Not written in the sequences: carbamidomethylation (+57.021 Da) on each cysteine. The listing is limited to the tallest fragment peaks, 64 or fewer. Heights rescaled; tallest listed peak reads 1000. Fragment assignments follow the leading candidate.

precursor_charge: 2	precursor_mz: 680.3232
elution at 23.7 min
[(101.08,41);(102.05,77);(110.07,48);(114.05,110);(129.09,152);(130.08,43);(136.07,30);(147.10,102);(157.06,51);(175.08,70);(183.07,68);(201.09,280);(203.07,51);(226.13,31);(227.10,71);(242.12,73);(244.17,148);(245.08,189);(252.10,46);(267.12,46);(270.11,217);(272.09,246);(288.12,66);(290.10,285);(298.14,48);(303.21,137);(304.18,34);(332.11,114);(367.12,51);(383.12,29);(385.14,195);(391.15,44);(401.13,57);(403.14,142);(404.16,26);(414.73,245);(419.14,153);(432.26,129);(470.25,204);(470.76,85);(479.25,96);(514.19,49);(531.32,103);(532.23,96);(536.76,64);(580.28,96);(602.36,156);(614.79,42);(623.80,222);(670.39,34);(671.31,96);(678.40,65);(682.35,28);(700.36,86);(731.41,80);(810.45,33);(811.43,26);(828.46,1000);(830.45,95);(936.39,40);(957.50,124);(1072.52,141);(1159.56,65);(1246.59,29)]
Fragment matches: 303.21 -> y2; 432.26 -> y3; 531.32 -> y4; 602.36 -> y5; 731.41 -> y6; 828.46 -> y7; 414.73 -> y7(2+); 957.50 -> y8; 479.25 -> y8(2+); 1072.52 -> y9; 536.76 -> y9(2+); 1159.56 -> y10; 580.28 -> y10(2+); 1246.59 -> y11; 623.80 -> y11(2+); 114.05 -> b1; 201.09 -> b2; 288.12 -> b3; 403.14 -> b4; 810.45 -> y7-18; 811.43 -> y7-17; 470.25 -> y8-18(2+); 614.79 -> y11-18(2+); 270.11 -> b3-18; 385.14 -> b4-18; 671.31 -> p-18(2+); 203.07 -> int SD; 227.10 -> int EP; 272.09 -> int SSD-18; 290.10 -> int SSD; 298.14 -> int PEA; 332.11 -> int SDE; 419.14 -> int SSDE; 682.35 -> int PEAVER; 102.05 -> E immonium
Match: (ac)-ASSDEPEAVERK (prob. 0.99)
PTMs: acetylation on the N-terminus | Calculated mass: 1358.6314 Da | Mass error: +0.3 ppm | Intensity explained: 73% | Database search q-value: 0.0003 | Measured neutral mass: 1358.632 Da | Order taken from the database: R11-K12

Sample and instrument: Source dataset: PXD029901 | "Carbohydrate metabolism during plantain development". Sample origin: Musa AAB Group. Digestion of the proteins employed trypsin. Instrument: Q Exactive.